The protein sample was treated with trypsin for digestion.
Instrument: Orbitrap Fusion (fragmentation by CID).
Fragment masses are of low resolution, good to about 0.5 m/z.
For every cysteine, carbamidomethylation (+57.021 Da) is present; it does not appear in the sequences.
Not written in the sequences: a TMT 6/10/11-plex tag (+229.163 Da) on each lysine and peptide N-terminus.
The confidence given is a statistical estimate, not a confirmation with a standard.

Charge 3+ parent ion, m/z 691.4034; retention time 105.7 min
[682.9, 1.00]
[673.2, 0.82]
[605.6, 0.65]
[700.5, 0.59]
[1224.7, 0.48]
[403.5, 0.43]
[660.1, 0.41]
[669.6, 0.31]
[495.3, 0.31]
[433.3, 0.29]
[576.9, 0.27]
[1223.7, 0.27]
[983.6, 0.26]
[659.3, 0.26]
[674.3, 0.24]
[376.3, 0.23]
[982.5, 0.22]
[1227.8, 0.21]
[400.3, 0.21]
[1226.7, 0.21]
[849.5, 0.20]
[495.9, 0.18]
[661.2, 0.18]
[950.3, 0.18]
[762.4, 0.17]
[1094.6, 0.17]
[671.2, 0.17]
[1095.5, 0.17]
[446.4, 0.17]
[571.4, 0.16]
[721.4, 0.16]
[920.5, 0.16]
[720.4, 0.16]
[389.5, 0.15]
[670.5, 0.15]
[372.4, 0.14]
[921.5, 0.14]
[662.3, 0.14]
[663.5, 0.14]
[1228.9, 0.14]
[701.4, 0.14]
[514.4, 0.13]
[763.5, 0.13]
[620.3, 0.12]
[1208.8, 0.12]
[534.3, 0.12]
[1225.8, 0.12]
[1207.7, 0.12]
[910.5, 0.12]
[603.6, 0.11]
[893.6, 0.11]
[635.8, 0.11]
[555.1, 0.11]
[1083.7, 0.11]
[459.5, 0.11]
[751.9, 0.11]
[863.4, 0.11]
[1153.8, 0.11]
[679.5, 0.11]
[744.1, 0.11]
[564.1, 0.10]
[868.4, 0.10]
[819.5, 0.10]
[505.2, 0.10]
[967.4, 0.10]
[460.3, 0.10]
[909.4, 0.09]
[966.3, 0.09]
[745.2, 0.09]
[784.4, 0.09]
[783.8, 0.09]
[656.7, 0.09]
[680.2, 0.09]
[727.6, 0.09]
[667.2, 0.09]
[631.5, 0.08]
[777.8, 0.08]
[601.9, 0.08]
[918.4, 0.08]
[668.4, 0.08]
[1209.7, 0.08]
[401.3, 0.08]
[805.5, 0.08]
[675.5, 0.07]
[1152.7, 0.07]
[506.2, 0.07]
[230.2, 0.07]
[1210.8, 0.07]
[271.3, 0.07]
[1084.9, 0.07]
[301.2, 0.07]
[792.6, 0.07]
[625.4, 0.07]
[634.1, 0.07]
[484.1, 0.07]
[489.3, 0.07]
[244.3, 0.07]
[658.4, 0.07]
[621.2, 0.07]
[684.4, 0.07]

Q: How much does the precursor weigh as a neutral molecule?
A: The value is 2071.188 Da, the product of (m/z − 1.00728) and 3.

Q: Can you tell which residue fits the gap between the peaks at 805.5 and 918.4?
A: Spacing 112.9 -> leucine or isoleucine (L/I), residue mass 113.1.

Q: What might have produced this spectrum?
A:
* LVEPHIAYGYPNLK: 99%

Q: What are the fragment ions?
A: 376.3 = y1, 489.3 = y2, 603.6 = y3, 700.5 = y4, 863.4 = y5, 920.5 = y6, 1083.7 = y7, 571.4 = b3, 805.5 = b5, 403.5 = b5++, 918.4 = b6, 495.3 = b7++, 1152.7 = b8, 576.9 = b8++, 605.6 = b9++, 792.6 = b12++, 625.4 = y9-H2O++, 701.4 = y4 iso1, 1084.9 = y7 iso1

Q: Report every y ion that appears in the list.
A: y1, y2, y3, y4, y5, y6 and y7.

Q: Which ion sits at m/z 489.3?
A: At m/z 489.3 the ion is y2, which denotes the last 2 residues (LK), charge 1+.